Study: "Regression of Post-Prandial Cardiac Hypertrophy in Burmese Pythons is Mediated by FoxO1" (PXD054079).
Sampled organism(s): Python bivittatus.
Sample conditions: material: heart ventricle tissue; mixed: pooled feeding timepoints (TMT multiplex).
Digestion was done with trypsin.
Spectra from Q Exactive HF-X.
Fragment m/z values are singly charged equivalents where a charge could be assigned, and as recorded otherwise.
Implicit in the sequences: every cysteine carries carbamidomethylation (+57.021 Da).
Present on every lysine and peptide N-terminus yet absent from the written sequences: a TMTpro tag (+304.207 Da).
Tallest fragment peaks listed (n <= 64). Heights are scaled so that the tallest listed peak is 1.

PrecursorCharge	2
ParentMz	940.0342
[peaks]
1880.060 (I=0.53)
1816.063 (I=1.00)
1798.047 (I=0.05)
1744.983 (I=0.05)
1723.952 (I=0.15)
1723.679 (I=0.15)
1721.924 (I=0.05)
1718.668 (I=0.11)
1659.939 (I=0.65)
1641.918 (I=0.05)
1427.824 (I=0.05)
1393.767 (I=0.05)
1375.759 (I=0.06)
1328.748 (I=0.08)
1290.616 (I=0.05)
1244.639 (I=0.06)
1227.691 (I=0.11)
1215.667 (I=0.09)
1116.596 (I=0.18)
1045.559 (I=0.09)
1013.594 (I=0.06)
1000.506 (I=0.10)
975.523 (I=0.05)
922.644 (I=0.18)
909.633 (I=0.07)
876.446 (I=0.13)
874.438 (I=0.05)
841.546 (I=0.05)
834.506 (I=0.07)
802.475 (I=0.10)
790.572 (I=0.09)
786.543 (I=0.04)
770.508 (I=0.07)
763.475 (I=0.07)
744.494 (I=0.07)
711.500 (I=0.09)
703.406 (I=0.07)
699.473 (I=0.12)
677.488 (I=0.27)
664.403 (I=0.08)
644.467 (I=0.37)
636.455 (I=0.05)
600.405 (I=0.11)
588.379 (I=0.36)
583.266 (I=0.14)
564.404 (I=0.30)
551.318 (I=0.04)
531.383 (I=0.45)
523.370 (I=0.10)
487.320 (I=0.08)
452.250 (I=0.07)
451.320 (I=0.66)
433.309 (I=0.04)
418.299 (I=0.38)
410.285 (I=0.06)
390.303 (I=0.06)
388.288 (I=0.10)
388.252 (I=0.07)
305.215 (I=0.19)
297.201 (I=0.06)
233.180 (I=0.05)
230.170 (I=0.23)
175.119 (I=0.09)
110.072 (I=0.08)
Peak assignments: {"y1 +K": 451.32, "y2 +H": 588.38, "y3 +D": 703.41, "y4 +V": 802.48, "y7 +AGD": 1045.56, "y8 +A": 1116.60, "y9 +V": 1215.67, "y10 +L": 1328.75, "y11 +V": 1427.82, "b1 +M[Oxidation]": 452.25, "b2 +V": 551.32, "b3 +L": 664.40, "b4 +V": 763.48, "b5 +A": 834.51, "y1-H2O": 433.31, "b2-CH4SO": 487.32, "b3-CH4SO": 600.41, "b4-CH4SO": 699.47, "b5-CH4SO": 770.51, "b6-CH4SO": 841.55, "b8-CH4SO": 1013.59, "b10-CH4SO": 1227.69, "immonium H": 110.07, "tag ion": 305.22}
Peptide matches:
  M[Oxidation]VLVAAGDVDHK | 99%
Mods: oxidation on M1
Molecular formula: C70[13C]14H141N17[15N]4O24S
Monoisotopic mass: 1878.0530 Da
Mass error: +0.4 ppm
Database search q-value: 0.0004
Organism: Python bivittatus
Observed mass: 1878.054 Da
Residues the ladder does not order: A6-D8